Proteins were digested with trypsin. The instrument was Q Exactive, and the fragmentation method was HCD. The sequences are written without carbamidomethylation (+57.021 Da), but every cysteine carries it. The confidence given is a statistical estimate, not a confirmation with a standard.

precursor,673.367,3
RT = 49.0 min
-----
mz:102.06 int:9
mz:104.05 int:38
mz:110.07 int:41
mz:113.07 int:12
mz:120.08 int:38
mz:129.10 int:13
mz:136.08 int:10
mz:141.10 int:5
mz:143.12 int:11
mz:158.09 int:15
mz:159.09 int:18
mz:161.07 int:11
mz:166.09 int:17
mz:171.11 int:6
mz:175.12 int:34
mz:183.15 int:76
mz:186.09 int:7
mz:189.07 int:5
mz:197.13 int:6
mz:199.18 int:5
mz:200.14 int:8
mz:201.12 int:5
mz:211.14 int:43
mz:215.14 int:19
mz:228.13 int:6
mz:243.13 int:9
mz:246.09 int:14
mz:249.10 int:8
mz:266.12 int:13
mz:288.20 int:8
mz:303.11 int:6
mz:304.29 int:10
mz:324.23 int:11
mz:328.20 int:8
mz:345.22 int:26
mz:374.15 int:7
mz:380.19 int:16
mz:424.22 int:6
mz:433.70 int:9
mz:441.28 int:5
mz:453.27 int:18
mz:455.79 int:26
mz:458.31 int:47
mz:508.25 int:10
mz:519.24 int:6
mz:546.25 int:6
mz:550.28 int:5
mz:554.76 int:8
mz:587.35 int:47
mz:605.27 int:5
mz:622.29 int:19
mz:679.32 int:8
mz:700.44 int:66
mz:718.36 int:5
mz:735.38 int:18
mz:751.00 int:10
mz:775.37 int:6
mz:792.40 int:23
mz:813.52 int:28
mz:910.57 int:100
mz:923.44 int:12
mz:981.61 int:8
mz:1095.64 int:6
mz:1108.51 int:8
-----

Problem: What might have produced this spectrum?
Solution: IEHQNLGMNAPLLEIGLR
ID confidence: 99%
Not ruled out: none in contention

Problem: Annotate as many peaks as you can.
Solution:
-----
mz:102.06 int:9 imm E
mz:104.05 int:38 imm M
mz:110.07 int:41 imm H
mz:113.07 int:12 unknown
mz:120.08 int:38 unknown
mz:129.10 int:13 unknown
mz:136.08 int:10 unknown
mz:141.10 int:5 unknown
mz:143.12 int:11 int(LG-CO)
mz:158.09 int:15 y(1)-NH3
mz:159.09 int:18 unknown
mz:161.07 int:11 int(GM-CO)
mz:166.09 int:17 unknown
mz:171.11 int:6 int(LG)
mz:175.12 int:34 y(1)
mz:183.15 int:76 int(PL-CO)
mz:186.09 int:7 int(NA)
mz:189.07 int:5 int(GM)
mz:197.13 int:6 unknown
mz:199.18 int:5 unknown
mz:200.14 int:8 int(NL-CO)
mz:201.12 int:5 unknown
mz:211.14 int:43 int(PL)
mz:215.14 int:19 a(2)
mz:228.13 int:6 int(NL)
mz:243.13 int:9 b(2)
mz:246.09 int:14 int(MN)
mz:249.10 int:8 unknown
mz:266.12 int:13 int(HQ)
mz:288.20 int:8 y(2)
mz:303.11 int:6 int(GMN)
mz:304.29 int:10 unknown
mz:324.23 int:11 int(PLL)
mz:328.20 int:8 y(3)-NH3
mz:345.22 int:26 y(3)
mz:374.15 int:7 int(GMNA)
mz:380.19 int:16 b(3)
mz:424.22 int:6 unknown
mz:433.70 int:9 unknown
mz:441.28 int:5 y(4)-NH3
mz:453.27 int:18 int(PLLE)
mz:455.79 int:26 y(8)^2+
mz:458.31 int:47 y(4)
mz:508.25 int:10 b(4)
mz:519.24 int:6 b(9)^2+
mz:546.25 int:6 b(10)-NH3^2+
mz:550.28 int:5 unknown
mz:554.76 int:8 b(10)^2+
mz:587.35 int:47 y(5)
mz:605.27 int:5 b(5)-NH3
mz:622.29 int:19 b(5)
mz:679.32 int:8 unknown
mz:700.44 int:66 y(6)
mz:718.36 int:5 b(6)-NH3
mz:735.38 int:18 b(6)
mz:751.00 int:10 unknown
mz:775.37 int:6 b(7)-NH3
mz:792.40 int:23 b(7)
mz:813.52 int:28 y(7)
mz:910.57 int:100 y(8)
mz:923.44 int:12 b(8)
mz:981.61 int:8 y(9)
mz:1095.64 int:6 unknown
mz:1108.51 int:8 b(10)
-----